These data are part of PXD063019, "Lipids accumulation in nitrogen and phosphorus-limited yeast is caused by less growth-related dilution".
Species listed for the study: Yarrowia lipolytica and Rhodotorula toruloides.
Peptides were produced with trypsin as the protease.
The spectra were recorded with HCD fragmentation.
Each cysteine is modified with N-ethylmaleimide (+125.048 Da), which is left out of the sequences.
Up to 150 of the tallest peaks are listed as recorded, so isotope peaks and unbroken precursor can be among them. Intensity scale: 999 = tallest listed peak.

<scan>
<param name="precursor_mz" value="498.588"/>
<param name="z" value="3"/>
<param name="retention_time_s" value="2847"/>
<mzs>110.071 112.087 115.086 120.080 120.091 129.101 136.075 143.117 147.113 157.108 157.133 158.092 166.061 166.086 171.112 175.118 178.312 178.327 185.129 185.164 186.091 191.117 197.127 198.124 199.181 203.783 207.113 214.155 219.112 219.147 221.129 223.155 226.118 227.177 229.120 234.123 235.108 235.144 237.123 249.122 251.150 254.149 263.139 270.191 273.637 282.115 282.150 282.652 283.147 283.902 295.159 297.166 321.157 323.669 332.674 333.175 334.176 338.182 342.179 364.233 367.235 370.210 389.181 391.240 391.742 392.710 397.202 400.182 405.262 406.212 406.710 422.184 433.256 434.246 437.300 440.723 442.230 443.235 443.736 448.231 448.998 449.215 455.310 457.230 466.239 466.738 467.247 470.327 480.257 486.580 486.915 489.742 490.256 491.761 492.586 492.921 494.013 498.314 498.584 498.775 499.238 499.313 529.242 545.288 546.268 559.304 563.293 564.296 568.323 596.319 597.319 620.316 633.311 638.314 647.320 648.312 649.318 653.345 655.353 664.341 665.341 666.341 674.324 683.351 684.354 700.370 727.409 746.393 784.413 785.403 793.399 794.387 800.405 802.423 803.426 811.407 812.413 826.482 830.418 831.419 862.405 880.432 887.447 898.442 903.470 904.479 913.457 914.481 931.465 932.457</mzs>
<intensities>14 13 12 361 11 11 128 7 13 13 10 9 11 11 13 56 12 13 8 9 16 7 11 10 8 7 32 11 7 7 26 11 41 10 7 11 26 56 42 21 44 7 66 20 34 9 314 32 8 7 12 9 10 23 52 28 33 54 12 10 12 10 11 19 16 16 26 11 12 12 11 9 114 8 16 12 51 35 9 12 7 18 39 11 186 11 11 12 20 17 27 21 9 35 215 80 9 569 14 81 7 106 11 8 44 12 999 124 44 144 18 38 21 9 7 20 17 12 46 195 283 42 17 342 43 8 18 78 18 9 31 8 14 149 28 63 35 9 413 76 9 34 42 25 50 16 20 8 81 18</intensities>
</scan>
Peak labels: y1 +R 175.118, y2 +Y 338.182, y3 +Q 466.239, y4 +P 563.293, y4++ 282.150, y5 +T 664.341, y5++ 332.674, y6 +F 811.407, y6++ 406.212, y7 +S 898.442, b2 +RI 270.191, b3 +Y 433.256, b4 +Y 596.319, b5 +S 683.351, b5++ 342.179, b6 +F 830.418, b7 +T 931.465, y1-H2O 157.108, y1-NH3 158.092, y2-NH3 321.157, y3-H2O 448.231, y3-NH3 449.215, y4-NH3 546.268, y4-NH3++ 273.637, y5-NH3 647.320, y5-H2O++ 323.669, y6-H2O 793.399, y6-NH3 794.387, y6-H2O++ 397.202, y7-H2O 880.432, y7-H2O++ 440.723, b5-H2O 665.341, b7-H2O 913.457, b7-H2O++ 457.230, a3 405.262, a4 568.323, a5 655.353, a6 802.423, a7 903.470, parent-H2O+++ 492.586, PQ-CO internal 198.124, SF-CO internal 207.113, FT-CO internal 221.129, PQ internal 226.118, SF internal 235.108, FT internal 249.122, PQY internal 389.181, imm R-NH3 112.087, imm F 120.080, imm Y 136.075, y4++ isotope 282.652, y5++ isotope 333.175, y6++ isotope 406.710, parent-H2O+++ isotope 492.921, y4 isotope 564.296, b4 isotope 597.319, b5-H2O isotope 666.341, b5 isotope 684.354, a6 isotope 803.426, y6 isotope 812.413, b6 isotope 831.419, a7 isotope 904.479
Top candidate: RIYYSFTPQYR
Chance of being right: 99%
Mods: none
Formula: C71H100N18O18
Theoretical neutral mass: 1492.7463 Da
Intensity explained: 71%